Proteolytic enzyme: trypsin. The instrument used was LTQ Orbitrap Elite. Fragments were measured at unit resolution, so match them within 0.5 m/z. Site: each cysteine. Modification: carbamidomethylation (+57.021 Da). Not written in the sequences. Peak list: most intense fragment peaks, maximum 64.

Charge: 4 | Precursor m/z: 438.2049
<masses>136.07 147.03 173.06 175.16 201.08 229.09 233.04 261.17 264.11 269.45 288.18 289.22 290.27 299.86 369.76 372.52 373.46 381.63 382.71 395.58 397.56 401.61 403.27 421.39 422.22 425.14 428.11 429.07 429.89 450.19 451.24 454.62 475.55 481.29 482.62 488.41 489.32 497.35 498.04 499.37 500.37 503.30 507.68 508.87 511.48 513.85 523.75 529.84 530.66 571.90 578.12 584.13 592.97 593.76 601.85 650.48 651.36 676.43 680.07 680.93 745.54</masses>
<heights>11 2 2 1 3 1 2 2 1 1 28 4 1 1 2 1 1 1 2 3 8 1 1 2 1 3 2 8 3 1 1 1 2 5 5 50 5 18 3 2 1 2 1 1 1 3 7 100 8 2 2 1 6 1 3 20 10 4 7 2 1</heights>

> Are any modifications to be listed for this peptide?
No, none to report.

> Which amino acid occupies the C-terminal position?
That is arginine (R).

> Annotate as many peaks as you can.
y2+ +IR: 288.18
y7++: 425.14
y8++ +R: 503.30
y9++ +H: 571.90
y11++ +SE: 680.07
y12+++ +M: 497.35
y13+++ +P: 529.84
b10++: 592.97
b12+++ +YD: 488.41
Imm-Y: 136.07

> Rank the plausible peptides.
YPMSEHRPGEYDIR
Confidence: high, 99%